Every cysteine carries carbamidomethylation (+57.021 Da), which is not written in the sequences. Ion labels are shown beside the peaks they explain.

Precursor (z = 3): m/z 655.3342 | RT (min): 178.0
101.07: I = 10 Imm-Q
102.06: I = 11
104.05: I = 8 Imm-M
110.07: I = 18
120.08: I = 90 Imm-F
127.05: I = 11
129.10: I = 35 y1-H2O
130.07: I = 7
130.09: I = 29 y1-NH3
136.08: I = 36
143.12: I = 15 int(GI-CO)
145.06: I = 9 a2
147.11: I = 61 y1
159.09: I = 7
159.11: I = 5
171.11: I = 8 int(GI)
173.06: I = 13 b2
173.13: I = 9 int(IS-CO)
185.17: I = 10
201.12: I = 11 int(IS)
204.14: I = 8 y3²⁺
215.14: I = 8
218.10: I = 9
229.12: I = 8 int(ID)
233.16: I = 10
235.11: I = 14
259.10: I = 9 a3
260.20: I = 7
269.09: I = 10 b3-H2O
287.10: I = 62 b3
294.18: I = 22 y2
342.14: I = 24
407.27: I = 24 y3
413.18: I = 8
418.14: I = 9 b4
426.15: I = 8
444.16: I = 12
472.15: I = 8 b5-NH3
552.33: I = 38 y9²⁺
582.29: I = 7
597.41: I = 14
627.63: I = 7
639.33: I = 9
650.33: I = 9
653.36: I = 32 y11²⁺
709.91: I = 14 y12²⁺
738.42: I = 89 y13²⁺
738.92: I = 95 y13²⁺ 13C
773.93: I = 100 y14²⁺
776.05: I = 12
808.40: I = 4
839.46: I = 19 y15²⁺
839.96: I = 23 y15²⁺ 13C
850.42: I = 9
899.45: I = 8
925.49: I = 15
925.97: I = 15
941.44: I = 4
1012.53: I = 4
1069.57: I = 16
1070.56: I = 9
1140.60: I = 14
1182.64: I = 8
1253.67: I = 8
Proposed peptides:
#1 N(deam)GNMAGISDQRIAIDLFK [highly likely, 95%]
Theoretical neutral mass: 1962.9833 Da; Share of listed intensity explained: 70%; Protein match: Heparin cofactor 2 (SERPIND1, P05546); Protein positions: 421-438; Protein's organism: Homo sapiens; Stretches of unproven order: N1-G2, S8-D9, Q10-D15

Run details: Sampled organism(s): Homo sapiens. Sample details: method: Q Exactive, LC-MS/MS. Proteins were subjected to digestion with trypsin. Fragmentation technique: HCD.